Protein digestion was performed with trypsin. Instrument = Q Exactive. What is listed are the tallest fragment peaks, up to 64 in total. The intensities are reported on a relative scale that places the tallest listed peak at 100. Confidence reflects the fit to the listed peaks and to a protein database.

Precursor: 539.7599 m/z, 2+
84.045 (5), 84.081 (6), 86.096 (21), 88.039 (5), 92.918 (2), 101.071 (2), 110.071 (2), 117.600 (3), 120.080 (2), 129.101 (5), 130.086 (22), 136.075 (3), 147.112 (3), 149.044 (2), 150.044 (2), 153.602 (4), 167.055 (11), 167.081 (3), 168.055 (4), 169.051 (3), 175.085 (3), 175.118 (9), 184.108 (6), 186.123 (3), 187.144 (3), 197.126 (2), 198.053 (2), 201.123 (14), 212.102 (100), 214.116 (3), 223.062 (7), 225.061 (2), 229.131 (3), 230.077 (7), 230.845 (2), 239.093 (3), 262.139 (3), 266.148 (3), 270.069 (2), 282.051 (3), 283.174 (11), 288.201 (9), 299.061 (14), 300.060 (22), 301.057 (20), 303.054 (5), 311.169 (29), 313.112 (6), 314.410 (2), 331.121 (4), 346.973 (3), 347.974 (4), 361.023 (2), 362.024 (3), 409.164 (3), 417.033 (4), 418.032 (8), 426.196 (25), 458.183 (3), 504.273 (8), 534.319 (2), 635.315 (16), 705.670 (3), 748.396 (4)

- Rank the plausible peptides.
  1) DNTLMSELR (prob. 99%)

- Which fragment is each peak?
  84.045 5 immonium E-H2O
84.081 6 n/a
86.096 21 immonium L/I
88.039 5 a1
92.918 2 n/a
101.071 2 n/a
110.071 2 n/a
117.600 3 n/a
120.080 2 n/a
129.101 5 n/a
130.086 22 n/a
136.075 3 n/a
147.112 3 n/a
149.044 2 n/a
150.044 2 n/a
153.602 4 n/a
167.055 11 n/a
167.081 3 n/a
168.055 4 n/a
169.051 3 n/a
175.085 3 n/a
175.118 9 y1
184.108 6 n/a
186.123 3 n/a
187.144 3 n/a
197.126 2 n/a
198.053 2 n/a
201.123 14 n/a
212.102 100 n/a
214.116 3 n/a
223.062 7 n/a
225.061 2 n/a
229.131 3 n/a
230.077 7 b2
230.845 2 n/a
239.093 3 n/a
262.139 3 n/a
266.148 3 n/a
270.069 2 n/a
282.051 3 n/a
283.174 11 n/a
288.201 9 y2
299.061 14 n/a
300.060 22 n/a
301.057 20 n/a
303.054 5 n/a
311.169 29 n/a
313.112 6 b3-H2O
314.410 2 n/a
331.121 4 b3
346.973 3 n/a
347.974 4 n/a
361.023 2 n/a
362.024 3 n/a
409.164 3 n/a
417.033 4 n/a
418.032 8 n/a
426.196 25 b4-H2O
458.183 3 n/a
504.273 8 y4
534.319 2 n/a
635.315 16 y5
705.670 3 n/a
748.396 4 y6

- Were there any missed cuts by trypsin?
  Missed sites: 0.

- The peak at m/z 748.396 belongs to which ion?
  m/z 748.396, ion y6, the last 6 residues (LMSELR), charge 1+.

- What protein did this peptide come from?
  Porin (NITMOv2_4763, A0A0K2GKH6), residues 120 to 128.